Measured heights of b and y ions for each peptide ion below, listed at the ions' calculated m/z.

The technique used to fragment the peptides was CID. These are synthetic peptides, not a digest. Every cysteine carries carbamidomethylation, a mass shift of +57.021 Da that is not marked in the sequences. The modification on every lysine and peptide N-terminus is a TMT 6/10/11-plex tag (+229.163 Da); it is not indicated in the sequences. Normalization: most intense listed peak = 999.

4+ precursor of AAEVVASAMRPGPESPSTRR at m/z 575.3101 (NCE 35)
mass=352.196; abundance=999; ann=y6²⁺ / mass=798.424; abundance=639; ann=b14²⁺ / mass=600.355; abundance=529; ann=b4 /
mass=800.405; abundance=320; ann=y15²⁺ / mass=501.287; abundance=260; ann=b3 / mass=699.424; abundance=220; ann=b5 /
mass=542.281; abundance=120; ann=y10²⁺ / mass=566.962; abundance=120; ann=y16³⁺ / mass=764.886; abundance=120; ann=y14²⁺ /
mass=708.707; abundance=100; ann=b19³⁺ / mass=308.680; abundance=90; ann=y5²⁺ / mass=721.370; abundance=90; ann=y13²⁺ /
mass=770.461; abundance=90; ann=b6 / mass=533.939; abundance=80; ann=y15³⁺ / mass=685.852; abundance=80; ann=y12²⁺ /
mass=841.940; abundance=80; ann=b15²⁺ / mass=510.260; abundance=70; ann=y14³⁺ / mass=608.339; abundance=70; ann=b10²⁺ /
mass=616.353; abundance=70; ann=y5 / mass=642.999; abundance=70; ann=y18³⁺ / mass=849.939; abundance=70; ann=y16²⁺ /
mass=599.984; abundance=50; ann=y17³⁺ / mass=666.678; abundance=50; ann=y19³⁺ / mass=703.385; abundance=50; ann=y6 /
mass=175.119; abundance=40; ann=y1 / mass=301.207; abundance=40; ann=b1 / mass=656.866; abundance=40; ann=b11²⁺ /
mass=733.903; abundance=40; ann=b13²⁺ / mass=372.244; abundance=30; ann=b2 / mass=519.300; abundance=30; ann=y4 /
mass=432.268; abundance=20; ann=y3 / mass=481.249; abundance=20; ann=y13³⁺ / mass=260.154; abundance=10; ann=y4²⁺ /
mass=457.570; abundance=10; ann=y12³⁺ / mass=465.244; abundance=10; ann=y8²⁺ / mass=493.754; abundance=10; ann=y9²⁺ /
mass=857.493; abundance=10; ann=b7 / mass=899.473; abundance=10; ann=y17²⁺ / mass=984.507; abundance=10; ann=b18²⁺

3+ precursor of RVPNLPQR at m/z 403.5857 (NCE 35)
mass=517.819; abundance=999; ann=b7²⁺ / mass=348.721; abundance=370; ann=b4²⁺ / mass=175.119; abundance=350; ann=y1 /
mass=453.790; abundance=130; ann=b6²⁺ / mass=193.639; abundance=110; ann=b1²⁺ / mass=513.314; abundance=90; ann=y4 /
mass=400.230; abundance=80; ann=y3 / mass=200.619; abundance=70; ann=y3²⁺ / mass=303.178; abundance=70; ann=y2 /
mass=724.410; abundance=70; ann=y6 / mass=386.271; abundance=50; ann=b1 / mass=243.174; abundance=30; ann=b2²⁺ /
mass=362.709; abundance=30; ann=y6²⁺ / mass=627.357; abundance=30; ann=y5 / mass=257.161; abundance=20; ann=y4²⁺ /
mass=291.700; abundance=20; ann=b3²⁺ / mass=696.435; abundance=20; ann=b4 / mass=809.519; abundance=20; ann=b5 /
mass=823.478; abundance=20; ann=y7

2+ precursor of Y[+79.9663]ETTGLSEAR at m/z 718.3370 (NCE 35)
mass=246.156; abundance=999; ann=y2 / mass=974.443; abundance=969; ann=b6 / mass=1190.518; abundance=769; ann=b8 /
mass=632.336; abundance=639; ann=y6 / mass=834.432; abundance=579; ann=y8 / mass=602.242; abundance=480; ann=b2 /
mass=1261.555; abundance=470; ann=b9 / mass=462.231; abundance=410; ann=y4 / mass=861.359; abundance=410; ann=b5 /
mass=963.474; abundance=320; ann=y9 / mass=733.384; abundance=280; ann=y7 / mass=473.200; abundance=270; ann=b1 /
mass=575.315; abundance=260; ann=y5 / mass=703.290; abundance=180; ann=b3 / mass=804.338; abundance=150; ann=b4 /
mass=375.199; abundance=130; ann=y3 / mass=1061.475; abundance=70; ann=b7 / mass=288.161; abundance=40; ann=y5²⁺ /
mass=482.241; abundance=20; ann=y9²⁺